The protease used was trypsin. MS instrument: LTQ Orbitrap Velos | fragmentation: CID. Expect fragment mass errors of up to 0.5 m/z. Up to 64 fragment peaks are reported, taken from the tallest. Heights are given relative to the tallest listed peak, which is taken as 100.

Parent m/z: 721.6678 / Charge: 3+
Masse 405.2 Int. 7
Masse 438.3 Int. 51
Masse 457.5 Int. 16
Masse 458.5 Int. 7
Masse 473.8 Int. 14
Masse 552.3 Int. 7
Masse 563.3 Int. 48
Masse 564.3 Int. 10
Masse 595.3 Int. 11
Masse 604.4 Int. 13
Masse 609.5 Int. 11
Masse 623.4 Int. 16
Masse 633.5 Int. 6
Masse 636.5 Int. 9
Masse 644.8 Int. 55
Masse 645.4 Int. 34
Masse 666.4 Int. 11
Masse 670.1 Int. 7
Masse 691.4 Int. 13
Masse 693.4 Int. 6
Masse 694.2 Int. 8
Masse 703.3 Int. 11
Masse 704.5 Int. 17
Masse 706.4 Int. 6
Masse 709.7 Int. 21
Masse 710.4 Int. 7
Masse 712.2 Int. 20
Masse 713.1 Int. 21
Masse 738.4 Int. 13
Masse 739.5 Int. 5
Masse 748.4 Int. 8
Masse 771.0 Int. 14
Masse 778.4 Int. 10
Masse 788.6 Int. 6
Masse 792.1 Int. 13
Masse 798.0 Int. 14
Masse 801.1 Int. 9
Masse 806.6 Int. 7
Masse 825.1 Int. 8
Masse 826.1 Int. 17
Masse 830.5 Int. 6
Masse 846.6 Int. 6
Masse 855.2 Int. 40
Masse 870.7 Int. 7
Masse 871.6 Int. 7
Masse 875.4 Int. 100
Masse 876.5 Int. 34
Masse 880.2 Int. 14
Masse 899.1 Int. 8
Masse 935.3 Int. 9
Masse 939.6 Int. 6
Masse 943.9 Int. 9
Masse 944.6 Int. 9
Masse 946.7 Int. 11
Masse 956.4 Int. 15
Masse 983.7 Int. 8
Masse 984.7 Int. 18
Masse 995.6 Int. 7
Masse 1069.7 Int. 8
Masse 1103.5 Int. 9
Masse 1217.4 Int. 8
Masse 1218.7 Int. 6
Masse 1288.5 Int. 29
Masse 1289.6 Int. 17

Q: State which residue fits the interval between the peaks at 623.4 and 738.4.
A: A gap of 115.0 fits aspartate (D), residue mass 115.0.

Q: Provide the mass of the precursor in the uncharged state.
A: 2161.982 Da, i.e. (m/z − 1.00728) × 3.

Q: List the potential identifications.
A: YIQFADSMFNAPSQPYQR
Certainty: almost certain, 99%
Other contenders: none

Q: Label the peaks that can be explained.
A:
405.2  b3
438.3  y7++
473.8  y8++
552.3  b4
563.3  y4
564.3  y4 iso1
595.3  a5 or y10-H2O++
604.4  y10++
609.5  b10++
623.4  b5
644.8  b11++
670.1  y11++
691.4  y5
693.4  b12++
704.5  y12-H2O++
710.4  a6
738.4  b6
739.5  b6 iso1
771.0  y13++
778.4  y6
801.1  b14++
806.6  y14++
875.4  y7
876.5  y7 iso1
880.2  y15++
943.9  y16++
956.4  b8
1103.5  b9
1217.4  b10
1288.5  b11
1289.6  b11 iso1

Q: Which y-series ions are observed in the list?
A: y4, y5, y6, y7, y8, y10, y11, y13, y14, y15 and y16.

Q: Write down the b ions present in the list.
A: b3, b4, b5, b6, b8, b9, b10, b11, b12 and b14.

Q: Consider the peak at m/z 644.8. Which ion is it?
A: The peak at m/z 644.8 comes from b11++, that is, the first 11 residues (YIQFADSMFNA), charge 2+.

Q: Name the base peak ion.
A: The annotation at m/z 875.4 is y7, which stands for the last 7 residues (PSQPYQR), charge 1+.